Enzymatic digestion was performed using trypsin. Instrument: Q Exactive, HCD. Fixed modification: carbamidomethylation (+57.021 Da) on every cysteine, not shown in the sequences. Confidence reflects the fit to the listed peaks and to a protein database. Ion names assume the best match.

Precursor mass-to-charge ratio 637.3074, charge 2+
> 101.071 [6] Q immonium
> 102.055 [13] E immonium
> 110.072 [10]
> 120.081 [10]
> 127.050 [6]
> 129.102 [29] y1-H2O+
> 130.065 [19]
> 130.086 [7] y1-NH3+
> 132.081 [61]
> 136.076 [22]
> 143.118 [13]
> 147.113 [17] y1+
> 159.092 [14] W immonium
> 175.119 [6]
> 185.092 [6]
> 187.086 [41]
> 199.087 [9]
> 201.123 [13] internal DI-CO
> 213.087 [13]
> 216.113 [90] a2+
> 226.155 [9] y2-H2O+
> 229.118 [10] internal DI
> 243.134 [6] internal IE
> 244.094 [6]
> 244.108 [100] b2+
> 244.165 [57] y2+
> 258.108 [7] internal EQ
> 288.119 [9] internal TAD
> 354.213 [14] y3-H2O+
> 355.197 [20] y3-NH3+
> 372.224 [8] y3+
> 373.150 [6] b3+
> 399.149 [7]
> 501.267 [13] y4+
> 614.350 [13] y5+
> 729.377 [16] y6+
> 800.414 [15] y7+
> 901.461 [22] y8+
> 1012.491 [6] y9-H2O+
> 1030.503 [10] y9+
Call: GWETADIEQPK (prob. 0.99)
Elemental formula: C56H84N14O20
Theoretical neutral mass: 1272.5986 Da
Precursor mass error: +1.3 ppm
Cleavages seen: 9 of 10
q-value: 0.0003
Measured neutral mass: 1272.600 Da
Residues the ladder does not order: G1-W2